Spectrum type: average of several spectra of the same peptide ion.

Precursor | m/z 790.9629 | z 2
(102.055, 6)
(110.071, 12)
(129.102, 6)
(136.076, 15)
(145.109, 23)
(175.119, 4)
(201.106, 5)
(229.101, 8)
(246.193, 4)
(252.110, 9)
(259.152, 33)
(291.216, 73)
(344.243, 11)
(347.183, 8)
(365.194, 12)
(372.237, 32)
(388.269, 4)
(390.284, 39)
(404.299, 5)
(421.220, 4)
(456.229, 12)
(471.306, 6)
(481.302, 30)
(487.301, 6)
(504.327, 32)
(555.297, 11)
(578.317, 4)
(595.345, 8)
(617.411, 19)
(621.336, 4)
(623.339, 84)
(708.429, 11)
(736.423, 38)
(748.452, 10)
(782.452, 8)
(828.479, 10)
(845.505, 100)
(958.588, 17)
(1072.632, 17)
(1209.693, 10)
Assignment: (+144.10)-NLHNLPMLNVK(+144.10) (99%)
Mods: an iTRAQ 4-plex tag on the N-terminus and an iTRAQ 4-plex tag on K11; Chemical formula: C65[13C]6H121N19[15N]2O17S; Calculated mass: 1579.9112 Da; Matched intensity: 91%
Peak annotations:
110.071	imm H
145.109	intact tag
201.106	int PM-CO
229.101	int PM
252.110	int HN
259.152	b1
291.216	y1
344.243	a2
365.194	int LHN
372.237	b2
390.284	y2
456.229	int NLPM
481.302	a3
487.301	y3-NH3
504.327	y3
555.297	int PMLNV
595.345	a4
617.411	y4
623.339	b4
708.429	a5
736.423	b5
748.452	y5
782.452	prec-NH3++
828.479	y6-NH3
845.505	y6
958.588	y7
1072.632	y8
1209.693	y9

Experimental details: The analysed material came from Plasmodium falciparum. Fragmentation method: HCD.